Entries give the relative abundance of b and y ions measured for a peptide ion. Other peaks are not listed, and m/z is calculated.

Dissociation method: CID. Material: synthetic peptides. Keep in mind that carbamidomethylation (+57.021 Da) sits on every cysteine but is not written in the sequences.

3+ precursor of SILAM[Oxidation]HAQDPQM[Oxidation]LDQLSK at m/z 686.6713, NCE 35
201.123 1 b2
234.145 3 y2
238.147 1 y4²⁺
314.207 3 b3
335.173 1 b6²⁺
347.229 1 y3
352.203 1 y6²⁺
385.245 1 b4
425.721 3 y7²⁺
434.721 2 b8²⁺
475.287 4 y4
492.234 3 b9²⁺
532.280 4 b5
538.276 48 y9²⁺
590.314 7 y5
595.790 20 y10²⁺
604.790 8 b11²⁺
669.339 26 b6
678.308 30 b12²⁺
695.338 1 y12²⁺
703.398 7 y6
734.850 4 b13²⁺
740.376 3 b7
763.867 3 y13²⁺
792.363 5 b14²⁺
837.385 7 y14²⁺
850.434 8 y7
856.393 9 b15²⁺
868.435 10 b8
872.903 15 y15²⁺
912.935 9 b16²⁺
929.445 100 y16²⁺
956.451 7 b17²⁺
978.492 1 y8
983.461 18 b9
1075.545 5 y9
1080.514 1 b10
1190.572 2 y10
1208.573 1 b11
1318.631 1 y11

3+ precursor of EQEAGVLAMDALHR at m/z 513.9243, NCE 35
175.119 1 y1
213.135 1 y3²⁺
248.653 1 y4²⁺
258.108 1 b2
306.167 1 y5²⁺
312.178 1 y2
371.687 1 y6²⁺
387.151 1 b3
407.205 6 y7²⁺
425.262 1 y3
458.188 1 b4
463.747 22 y8²⁺
496.299 9 y4
513.282 1 y9²⁺
541.792 96 y10²⁺
577.311 51 y11²⁺
611.326 1 y5
614.278 1 b6
641.832 100 y12²⁺
683.327 1 b13²⁺
705.862 1 y13²⁺
727.362 1 b7
742.366 1 y6
798.399 1 b8
813.404 1 y7
926.488 1 y8
929.440 1 b9

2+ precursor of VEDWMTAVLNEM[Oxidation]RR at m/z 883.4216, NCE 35
331.220 1 y2
344.145 3 b3
478.255 5 y3
530.225 4 b4
553.293 4 y9²⁺
607.298 5 y4
661.265 4 b5
711.853 100 y11²⁺
721.341 3 y5
762.313 7 b6
769.366 59 y12²⁺
796.366 5 b13²⁺
833.350 11 b7
833.887 64 y13²⁺
834.425 64 y6
932.418 5 b8
933.493 5 y7
1004.531 3 y8
1045.502 6 b9
1105.578 5 y9
1159.545 1 b10
1236.619 4 y10
1288.588 4 b11
1422.698 1 y11
1435.623 1 b12
1537.725 1 y12
1591.724 3 b13

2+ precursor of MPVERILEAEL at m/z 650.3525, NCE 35
229.101 1 b2
261.145 3 y2
307.160 1 b5²⁺
328.169 3 b3
332.182 4 y3
420.244 1 b7²⁺
422.250 1 y7²⁺
457.212 2 b4
461.224 8 y4
484.765 5 b8²⁺
520.284 9 b9²⁺
536.306 2 y9²⁺
574.308 7 y5
584.805 100 b10²⁺
584.832 100 y10²⁺
613.313 8 b5
687.392 1 y6
726.397 7 b6
839.481 27 b7
843.493 4 y7
968.523 19 b8
972.536 4 y8
1039.560 16 b9
1071.604 4 y9
1168.603 7 b10
1168.657 7 y10

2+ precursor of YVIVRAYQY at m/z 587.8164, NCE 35
182.081 9 y1
263.139 40 b2
310.140 17 y2
376.223 14 b3
400.208 1 y6²⁺
456.751 11 y7²⁺
473.203 12 y3
475.292 12 b4
497.279 100 b8²⁺
506.285 1 y8²⁺
544.240 9 y4
631.393 14 b5
700.341 20 y5
702.430 17 b6
799.410 32 y6
865.493 49 b7
912.494 97 y7
993.552 47 b8
1011.562 2 y8

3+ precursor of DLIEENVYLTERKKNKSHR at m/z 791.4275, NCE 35
229.118 9 b2
264.156 1 y4²⁺
312.178 2 y2
321.178 1 y5²⁺
342.202 11 b3
385.225 6 y6²⁺
399.210 5 y3
449.272 2 y7²⁺
471.245 8 b4
527.305 33 y4
527.323 33 y8²⁺
591.844 10 y9²⁺
600.288 6 b5
641.348 27 y5
642.368 44 y10²⁺
698.910 49 y11²⁺
714.330 6 b6
769.443 26 y6
780.442 100 y12²⁺

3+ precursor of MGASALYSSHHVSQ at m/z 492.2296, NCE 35
147.076 1 y1
189.069 2 b2
234.108 3 y2
260.106 2 b3
304.151 1 y5²⁺
333.177 1 y3
347.138 1 b4
347.667 1 y6²⁺
391.183 1 y7²⁺
418.175 1 b5
472.715 1 y8²⁺
503.227 1 b10²⁺
529.257 1 y9²⁺
531.260 1 b6
564.775 2 y10²⁺
571.756 2 b11²⁺
607.295 3 y5
608.291 10 y11²⁺
621.290 5 b12²⁺
643.810 11 y12²⁺
664.806 6 b13²⁺
672.321 100 y13²⁺
694.323 1 b7
694.327 1 y6
781.355 2 b8
781.359 2 y7
868.387 1 b9
944.422 1 y8
1005.446 1 b10
1057.506 1 y9
1142.505 1 b11